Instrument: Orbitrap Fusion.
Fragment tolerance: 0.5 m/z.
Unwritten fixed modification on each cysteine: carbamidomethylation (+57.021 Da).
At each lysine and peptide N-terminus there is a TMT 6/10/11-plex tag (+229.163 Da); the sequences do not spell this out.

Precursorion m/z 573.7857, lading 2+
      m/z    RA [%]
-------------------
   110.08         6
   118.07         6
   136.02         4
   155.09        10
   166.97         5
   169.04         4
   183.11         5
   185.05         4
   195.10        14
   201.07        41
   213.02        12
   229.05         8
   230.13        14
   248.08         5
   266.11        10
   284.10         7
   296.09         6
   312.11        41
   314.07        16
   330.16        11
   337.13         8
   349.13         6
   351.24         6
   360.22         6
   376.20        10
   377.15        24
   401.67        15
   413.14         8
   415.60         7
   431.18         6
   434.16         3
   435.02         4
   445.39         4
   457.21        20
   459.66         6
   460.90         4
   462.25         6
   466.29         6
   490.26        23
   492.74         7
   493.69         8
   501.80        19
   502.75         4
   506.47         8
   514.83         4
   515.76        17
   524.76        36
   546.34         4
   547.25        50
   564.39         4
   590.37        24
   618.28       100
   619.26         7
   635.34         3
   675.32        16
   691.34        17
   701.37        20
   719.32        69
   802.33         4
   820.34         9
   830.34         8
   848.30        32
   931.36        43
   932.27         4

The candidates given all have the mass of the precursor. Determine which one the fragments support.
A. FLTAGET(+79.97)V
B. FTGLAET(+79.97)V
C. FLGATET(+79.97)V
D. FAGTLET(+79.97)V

C: FLGATET(+79.97)V. Count the b and y ions that match: 5 for A, 4 for B, 7 for C and 4 for D.

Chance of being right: 90%
Competing matches: FLGAT(+79.97)ETV - 5%
Matched peaks under the best match:
* 118.07 = y1
* 377.15 = b1
* 490.26 = b2
* 547.25 = b3
* 618.28 = b4
* 719.32 = b5
* 848.30 = b6
* 201.07 = y2-H3PO4
* 330.16 = y3-H3PO4
* 431.18 = y4-H3PO4
* 701.37 = b5-H2O
* 830.34 = b6-H2O
* 931.36 = b7-H3PO4
* 349.13 = a1
* 462.25 = a2
* 691.34 = a5
* 524.76 = precursor-H3PO4++
* 619.26 = b4 iso1
* 932.27 = b7-H3PO4 iso1